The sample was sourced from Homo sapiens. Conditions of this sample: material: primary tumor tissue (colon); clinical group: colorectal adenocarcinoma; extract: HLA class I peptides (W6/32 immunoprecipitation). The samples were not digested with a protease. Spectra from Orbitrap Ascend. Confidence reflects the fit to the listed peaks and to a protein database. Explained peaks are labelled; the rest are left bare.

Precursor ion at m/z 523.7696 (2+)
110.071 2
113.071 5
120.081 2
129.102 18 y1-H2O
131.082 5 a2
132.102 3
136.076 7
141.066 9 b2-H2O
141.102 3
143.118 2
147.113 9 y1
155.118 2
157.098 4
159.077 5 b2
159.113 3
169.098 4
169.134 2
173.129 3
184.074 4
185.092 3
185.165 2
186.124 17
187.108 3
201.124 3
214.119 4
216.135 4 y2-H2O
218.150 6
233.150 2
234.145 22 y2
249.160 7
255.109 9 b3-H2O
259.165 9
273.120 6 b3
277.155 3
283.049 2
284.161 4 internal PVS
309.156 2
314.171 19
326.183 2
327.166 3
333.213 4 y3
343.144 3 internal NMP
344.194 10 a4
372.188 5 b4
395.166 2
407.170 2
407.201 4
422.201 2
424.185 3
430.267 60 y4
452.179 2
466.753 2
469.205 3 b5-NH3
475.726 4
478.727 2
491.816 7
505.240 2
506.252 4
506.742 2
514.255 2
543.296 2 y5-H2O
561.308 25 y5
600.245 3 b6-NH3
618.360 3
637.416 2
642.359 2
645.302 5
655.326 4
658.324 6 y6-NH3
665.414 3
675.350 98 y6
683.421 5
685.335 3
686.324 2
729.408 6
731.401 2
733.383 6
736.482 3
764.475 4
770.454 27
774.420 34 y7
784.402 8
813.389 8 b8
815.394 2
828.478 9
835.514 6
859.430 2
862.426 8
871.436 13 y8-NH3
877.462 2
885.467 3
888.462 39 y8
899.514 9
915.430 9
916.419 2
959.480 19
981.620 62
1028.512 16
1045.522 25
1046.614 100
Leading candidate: GTNVNMPVSK 99%
Mods: none; Elemental formula: C43H75N13O15S; Theoretical neutral mass: 1045.5226 Da; Precursor error: +1.9 ppm; Share of listed intensity explained: 43%; Backbone bonds with an ion: 8 of 9; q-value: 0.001; Organism: Homo sapiens; Precursor neutral mass: 1045.525 Da